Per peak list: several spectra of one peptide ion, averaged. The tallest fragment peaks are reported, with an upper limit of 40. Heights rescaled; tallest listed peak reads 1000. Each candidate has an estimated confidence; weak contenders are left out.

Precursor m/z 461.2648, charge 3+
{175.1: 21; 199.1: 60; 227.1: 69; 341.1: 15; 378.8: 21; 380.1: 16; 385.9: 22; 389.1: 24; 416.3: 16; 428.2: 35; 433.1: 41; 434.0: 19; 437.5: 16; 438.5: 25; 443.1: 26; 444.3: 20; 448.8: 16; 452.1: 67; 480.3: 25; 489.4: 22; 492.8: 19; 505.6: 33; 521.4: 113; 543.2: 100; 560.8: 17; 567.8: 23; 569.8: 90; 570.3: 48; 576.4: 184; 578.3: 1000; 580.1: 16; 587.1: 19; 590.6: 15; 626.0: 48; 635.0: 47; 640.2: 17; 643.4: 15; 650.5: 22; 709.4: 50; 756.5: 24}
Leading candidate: IINGEVPEGLKGR
Match probability: 99%
Theoretical neutral mass: 1380.7725 Da; Intensity explained: 60%; Bonds covered: 6 of 12; Order not fixed by the main ion series: G4-E5, P7-G12
Peak annotations: 175.1 = y1, 199.1 = a2, 227.1 = b2, 378.8 = y7++, 428.2 = y8++, 521.4 = y10++, 569.8 = y11-NH3++ or y11-H2O++, 578.3 = y11++, 635.0 = y12++, 756.5 = y7

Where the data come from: Organism of origin: Escherichia coli. Fragmentation method: CID. Fragment m/z values are accurate only to about 0.5.